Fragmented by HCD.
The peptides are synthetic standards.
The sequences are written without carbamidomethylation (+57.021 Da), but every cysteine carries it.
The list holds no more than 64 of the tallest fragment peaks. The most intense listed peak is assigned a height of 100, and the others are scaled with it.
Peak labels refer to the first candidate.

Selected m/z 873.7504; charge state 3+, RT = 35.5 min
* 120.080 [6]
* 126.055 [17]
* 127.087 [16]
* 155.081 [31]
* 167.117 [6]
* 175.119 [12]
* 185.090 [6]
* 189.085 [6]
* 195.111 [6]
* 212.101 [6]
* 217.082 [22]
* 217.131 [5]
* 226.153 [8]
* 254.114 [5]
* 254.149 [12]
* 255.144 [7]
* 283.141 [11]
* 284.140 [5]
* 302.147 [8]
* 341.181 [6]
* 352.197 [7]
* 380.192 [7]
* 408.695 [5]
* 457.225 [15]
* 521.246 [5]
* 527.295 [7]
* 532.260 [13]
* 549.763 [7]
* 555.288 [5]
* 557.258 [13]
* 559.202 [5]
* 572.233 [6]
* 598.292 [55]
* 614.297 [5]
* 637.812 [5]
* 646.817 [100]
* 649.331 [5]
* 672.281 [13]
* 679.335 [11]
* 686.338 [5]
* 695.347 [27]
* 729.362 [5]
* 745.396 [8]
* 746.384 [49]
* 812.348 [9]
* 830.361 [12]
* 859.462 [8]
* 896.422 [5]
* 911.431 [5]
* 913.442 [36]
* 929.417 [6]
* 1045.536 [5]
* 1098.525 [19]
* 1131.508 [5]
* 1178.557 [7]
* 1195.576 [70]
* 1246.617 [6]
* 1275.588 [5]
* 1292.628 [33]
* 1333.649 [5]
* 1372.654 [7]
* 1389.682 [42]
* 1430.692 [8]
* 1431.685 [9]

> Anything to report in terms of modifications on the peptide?
No.

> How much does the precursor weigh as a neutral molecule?
M = (m/z − 1.00728) × 3 = 2618.229 Da.

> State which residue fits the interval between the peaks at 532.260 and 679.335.
Gap 147.075: phenylalanine (F), residue mass 147.068.

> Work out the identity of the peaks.
175.119 y1 | 532.260 y4 | 679.335 y5 | 408.695 y6++ | 913.442 y7 | 457.225 y7++ | 521.246 y9++ | 1098.525 y10 | 549.763 y10++ | 1195.576 y11 | 598.292 y11++ | 1292.628 y12 | 646.817 y12++ | 1389.682 y13 | 695.347 y13++ | 155.081 b2 | 302.147 b3 | 555.288 b6 | 1131.508 b12 | 896.422 y7-NH3 | 1178.557 y11-NH3 | 1275.588 y12-NH3 | 1372.654 y13-NH3 | 284.140 b3-H2O | 127.087 a2 | 527.295 a6 | 167.117 internal PP-CO | 189.085 internal ST | 195.111 internal PP | 212.101 internal PGG | 217.082 internal TD | 254.149 internal PGV | 283.141 internal PGGA | 341.181 internal PGVS | 380.192 internal PPGGA | 557.258 internal PGVSTD | 120.080 imm F

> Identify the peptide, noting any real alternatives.
#1 GPFPGVSTDDSAVPPPGGAPHFGHYR: 99%

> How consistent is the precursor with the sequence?
Expected m/z 873.7507; deviation -0.3 ppm.

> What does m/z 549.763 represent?
m/z: 549.763 | Ion: y10++ | Description: the last 10 residues (GGAPHFGHYR), charge 2+

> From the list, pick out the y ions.
y1, y4, y5, y6, y7, y9, y10, y11, y12 and y13.